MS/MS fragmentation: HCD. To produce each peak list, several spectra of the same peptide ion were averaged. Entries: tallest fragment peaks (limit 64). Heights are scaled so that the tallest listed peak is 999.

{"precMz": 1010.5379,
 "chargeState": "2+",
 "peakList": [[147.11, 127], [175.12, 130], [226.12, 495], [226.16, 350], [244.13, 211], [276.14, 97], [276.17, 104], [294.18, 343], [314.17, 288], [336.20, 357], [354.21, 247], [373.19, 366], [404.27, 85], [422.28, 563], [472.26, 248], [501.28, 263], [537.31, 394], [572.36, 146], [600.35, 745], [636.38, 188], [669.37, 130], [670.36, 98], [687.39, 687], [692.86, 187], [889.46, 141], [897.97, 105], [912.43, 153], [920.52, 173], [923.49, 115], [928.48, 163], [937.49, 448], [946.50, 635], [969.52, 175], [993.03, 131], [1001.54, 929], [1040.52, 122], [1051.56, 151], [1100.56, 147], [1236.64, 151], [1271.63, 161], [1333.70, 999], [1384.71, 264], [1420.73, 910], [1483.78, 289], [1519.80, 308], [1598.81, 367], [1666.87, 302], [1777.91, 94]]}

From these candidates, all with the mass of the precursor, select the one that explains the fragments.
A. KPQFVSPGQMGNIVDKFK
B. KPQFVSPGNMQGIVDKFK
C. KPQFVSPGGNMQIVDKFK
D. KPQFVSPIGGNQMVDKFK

A = KPQFVSPGQMGNIVDKFK. Tally of matched b and y ions: 27 for A, 23 for B, 23 for C and 22 for D.

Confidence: 0.99
Explained peaks: {"y12": 1333.70, "prec-H2O++": 1001.54, "y13": 1420.73, "b5": 600.35, "b6": 687.39, "y17++": 946.50, "y3": 422.28, "int(PQ)": 226.12, "b17++": 937.49, "y4": 537.31, "b15": 1598.81, "int(PQF)": 373.19, "b3-H2O": 336.20, "b2": 226.16, "y2": 294.18, "y14": 1519.80, "y15": 1666.87, "b14": 1483.78, "b13": 1384.71, "b4": 501.28, "int(PQFV)": 472.26, "b3": 354.21, "int(DK)": 244.13, "y5": 636.38, "b13++": 692.86, "b9": 969.52, "y8": 920.52, "b17-H2O++": 928.48, "b12": 1271.63, "y11": 1236.64, "y9": 1051.56, "b10": 1100.56, "a5": 572.36, "y16-NH3++": 889.46, "b6-H2O": 669.37, "y1": 147.11, "y16++": 897.97, "y2-H2O": 276.17, "b6-NH3": 670.36, "int(QF)": 276.14, "y16-NH3": 1777.91, "y3-H2O": 404.27}